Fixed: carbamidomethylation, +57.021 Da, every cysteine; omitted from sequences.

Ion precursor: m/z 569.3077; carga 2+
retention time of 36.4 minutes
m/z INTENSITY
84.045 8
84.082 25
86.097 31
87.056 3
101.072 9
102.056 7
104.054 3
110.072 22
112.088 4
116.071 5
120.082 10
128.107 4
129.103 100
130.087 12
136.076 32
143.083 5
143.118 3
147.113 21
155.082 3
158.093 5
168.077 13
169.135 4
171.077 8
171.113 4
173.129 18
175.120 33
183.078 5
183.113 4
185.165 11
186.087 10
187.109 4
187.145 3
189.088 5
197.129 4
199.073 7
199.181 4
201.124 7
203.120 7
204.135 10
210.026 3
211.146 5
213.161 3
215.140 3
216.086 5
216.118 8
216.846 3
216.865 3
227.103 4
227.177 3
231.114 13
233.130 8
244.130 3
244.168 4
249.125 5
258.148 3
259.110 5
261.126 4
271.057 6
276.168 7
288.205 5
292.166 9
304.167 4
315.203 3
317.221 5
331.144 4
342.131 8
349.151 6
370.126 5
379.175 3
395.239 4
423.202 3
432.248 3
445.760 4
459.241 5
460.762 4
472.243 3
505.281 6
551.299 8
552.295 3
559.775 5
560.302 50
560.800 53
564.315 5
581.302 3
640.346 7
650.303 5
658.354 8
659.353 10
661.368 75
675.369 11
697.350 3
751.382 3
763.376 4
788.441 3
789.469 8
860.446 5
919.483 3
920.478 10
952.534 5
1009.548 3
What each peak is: 175.12 y1 +R; 304.17 y2 +E; 564.32 y4 +FL; 661.37 y5 +P; 789.47 y6 +K; 395.24 y6++; 952.53 y7 +Y; 1009.55 y8 +G; 505.28 y8++; 186.09 b2 +QG; 349.15 b3 +Y; 168.08 b2-H2O; 331.14 b3-H2O; 459.24 b4-H2O; 101.07 a1; 158.09 a2; 560.30 p-H2O++; 560.80 p-NH3++; 84.05 imm. E-H2O; 84.08 imm. K-NH3; 86.10 imm. L/I; 102.06 imm. E; 112.09 imm. R-NH3; 120.08 imm. F; 136.08 imm. Y
Plausible peptides:
1) QGYKPFLER	0.99
PTMs: none
Monoisotopic mass: 1136.5978 Da
Share of listed intensity explained: 44%
Order taken from the database: F6-L7

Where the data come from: Sample from Mus musculus. Experimental condition: strain: C57BL/6; material: jejunum enterocytes. Protein digestion was performed with trypsin. Fragment ions were generated by HCD.